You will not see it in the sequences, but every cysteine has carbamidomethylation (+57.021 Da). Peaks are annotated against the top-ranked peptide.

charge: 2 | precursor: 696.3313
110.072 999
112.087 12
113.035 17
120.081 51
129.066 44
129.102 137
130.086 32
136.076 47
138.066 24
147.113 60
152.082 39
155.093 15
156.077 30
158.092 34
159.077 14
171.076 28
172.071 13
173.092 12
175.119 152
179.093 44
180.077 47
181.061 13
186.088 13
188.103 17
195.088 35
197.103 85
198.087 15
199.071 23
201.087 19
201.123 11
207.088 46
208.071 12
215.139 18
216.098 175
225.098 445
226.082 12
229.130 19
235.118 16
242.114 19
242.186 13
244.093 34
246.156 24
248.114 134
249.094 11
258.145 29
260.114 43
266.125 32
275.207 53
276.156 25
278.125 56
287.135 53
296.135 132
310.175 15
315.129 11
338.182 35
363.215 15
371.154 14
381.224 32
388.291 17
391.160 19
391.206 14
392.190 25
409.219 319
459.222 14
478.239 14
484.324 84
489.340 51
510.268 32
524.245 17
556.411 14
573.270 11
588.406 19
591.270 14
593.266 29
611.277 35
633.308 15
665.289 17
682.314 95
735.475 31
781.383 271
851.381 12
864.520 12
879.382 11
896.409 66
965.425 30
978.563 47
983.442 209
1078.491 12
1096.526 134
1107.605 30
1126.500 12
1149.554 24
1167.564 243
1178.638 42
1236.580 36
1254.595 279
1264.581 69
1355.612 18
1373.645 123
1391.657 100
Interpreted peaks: 175.12: y1 | 246.16: y2 | 524.25: y4 | 682.31: y6 | 781.38: y7 | 896.41: y8 | 1096.53: y10 | 1167.56: y11 | 1254.60: y12 | 225.10: b2 | 296.14: b3 | 409.22: b4 | 611.28: b6 | 983.44: b10 | 158.09: y1-NH3 | 229.13: y2-NH3 | 392.19: y3-NH3 | 665.29: y6-NH3 | 879.38: y8-NH3 | 1149.55: y11-H2O | 1236.58: y12-H2O | 207.09: b2-H2O | 278.13: b3-H2O | 391.21: b4-H2O | 478.24: b5-H2O | 593.27: b6-H2O | 965.43: b10-H2O | 197.10: a2 | 381.22: a4 | 1391.66: precursor | 159.08: internal SA | 201.12: internal LS | 258.15: internal VGT | 110.07: imm(H) | 112.09: imm(R-NH3) | 136.08: imm(Y)
Putative peptide: HSALSDVGTDYAR, very strong, 99%
Modifications: none
Calculated mass: 1390.6477 Da
Mass error: +0.2 ppm
Observed mass: 1390.648 Da

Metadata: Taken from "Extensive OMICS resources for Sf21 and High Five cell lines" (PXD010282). Species listed for the study: Spodoptera frugiperda and Trichoplusia ni. Sample conditions: strain: Sf21; material: cells; extract: tryptic peptides, high pH reversed-phase prefractionated; method: MaxQuant Andromeda peak list, HCD FTMS. Protein cleavage by trypsin. Peaks come from MaxQuant's processed lists, in which most multiply charged fragments are given as 1+.